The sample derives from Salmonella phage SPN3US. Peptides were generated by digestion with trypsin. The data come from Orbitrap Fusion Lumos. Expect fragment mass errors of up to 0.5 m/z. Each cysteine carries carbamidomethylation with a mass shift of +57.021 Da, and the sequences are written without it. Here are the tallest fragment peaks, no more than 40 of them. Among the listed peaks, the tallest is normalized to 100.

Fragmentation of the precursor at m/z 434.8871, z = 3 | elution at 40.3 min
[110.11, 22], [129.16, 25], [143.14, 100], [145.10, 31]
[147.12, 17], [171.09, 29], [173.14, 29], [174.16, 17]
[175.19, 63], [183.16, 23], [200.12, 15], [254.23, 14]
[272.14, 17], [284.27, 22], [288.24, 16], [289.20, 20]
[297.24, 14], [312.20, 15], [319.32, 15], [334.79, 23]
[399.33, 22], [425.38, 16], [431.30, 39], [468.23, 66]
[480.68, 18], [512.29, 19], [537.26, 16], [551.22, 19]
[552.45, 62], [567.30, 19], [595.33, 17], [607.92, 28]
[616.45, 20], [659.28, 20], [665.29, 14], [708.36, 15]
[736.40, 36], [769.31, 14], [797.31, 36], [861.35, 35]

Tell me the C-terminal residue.
Residue: arginine (R).

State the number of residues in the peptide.
It has 12 residues.

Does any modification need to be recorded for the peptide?
Yes, it carries oxidation on M8.

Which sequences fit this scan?
1. GLTAVSDM[Oxidation]SHIR 99%

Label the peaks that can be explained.
175.19 [y(1)]; 288.24 [y(2)]; 145.10 [y(2)^2+]; 425.38 [y(3)]; 512.29 [y(4)]; 659.28 [y(5)]; 861.35 [y(7)]; 431.30 [y(7)^2+]; 480.68 [y(8)^2+]; 171.09 [b(2)]; 272.14 [b(3)]; 254.23 [b(3)-H2O]; 143.14 [a(2)]; 110.11 [immonium H]